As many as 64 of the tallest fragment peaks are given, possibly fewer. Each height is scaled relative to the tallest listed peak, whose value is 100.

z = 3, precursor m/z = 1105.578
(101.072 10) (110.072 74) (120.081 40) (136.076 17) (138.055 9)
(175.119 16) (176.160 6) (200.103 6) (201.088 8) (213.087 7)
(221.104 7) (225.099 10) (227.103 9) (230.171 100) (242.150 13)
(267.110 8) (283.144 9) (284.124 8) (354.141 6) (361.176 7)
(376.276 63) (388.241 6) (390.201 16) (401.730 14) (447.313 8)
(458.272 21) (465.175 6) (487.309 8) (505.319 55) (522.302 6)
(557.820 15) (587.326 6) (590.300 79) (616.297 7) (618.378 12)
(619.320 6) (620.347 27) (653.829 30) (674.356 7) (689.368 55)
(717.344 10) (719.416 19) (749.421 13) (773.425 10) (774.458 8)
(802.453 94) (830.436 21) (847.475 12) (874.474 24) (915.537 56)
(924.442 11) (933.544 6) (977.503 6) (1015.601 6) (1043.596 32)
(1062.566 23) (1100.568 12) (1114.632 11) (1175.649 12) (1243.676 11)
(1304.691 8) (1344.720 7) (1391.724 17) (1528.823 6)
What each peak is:
* 101.072 = immonium Q
* 110.072 = immonium H
* 200.103 = internal QA
* 201.088 = internal AE
* 225.099 = internal HS
* 230.171 = cleaved tag
* 242.150 = internal LQ
* 267.110 = internal EH
* 354.141 = internal EHS
* 376.276 = y1
* 388.241 = b2
* 487.309 = y2-H2O
* 505.319 = y2
* 590.300 = b4
* 620.347 = y3
* 689.368 = b5
* 719.416 = y4
* 774.458 = a6
* 802.453 = b6
* 847.475 = y5
* 915.537 = b7
* 1015.601 = a8
* 1043.596 = b8
* 1062.566 = y7
* 1114.632 = b9
* 1175.649 = y8
* 1243.676 = b10
* 1304.691 = y9
* 1344.720 = b11
* 1391.724 = y10
Best candidate: [TMT6plex]-GTSDVLLQAETLAEEHSELSQQVDEK[TMT6plex] (99%)
Modifications: a TMT 6/10/11-plex tag on the N-terminus and a TMT 6/10/11-plex tag on K26 | Formula: C135[13C]8H234N34[15N]2O53 | Monoisotopic mass: 3313.6931 Da | Matched intensity: 67% | Bonds covered: 18 of 25 | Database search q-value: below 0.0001 | Source protein: Dystonin (Dst, Q91ZU6) | Taxon: Mus musculus | Measured neutral mass: 3313.712 Da | Order not shown by the fragments: G1-T2, S3-D4, L12-H16, S20-Q21

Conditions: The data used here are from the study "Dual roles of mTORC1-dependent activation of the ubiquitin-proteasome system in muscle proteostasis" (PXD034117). In terms of species, the sample is from Mus musculus. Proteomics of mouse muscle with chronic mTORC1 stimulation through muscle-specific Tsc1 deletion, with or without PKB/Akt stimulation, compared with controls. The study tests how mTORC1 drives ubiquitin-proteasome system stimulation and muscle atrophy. Digested with trypsin. Source instrument: Q Exactive HF.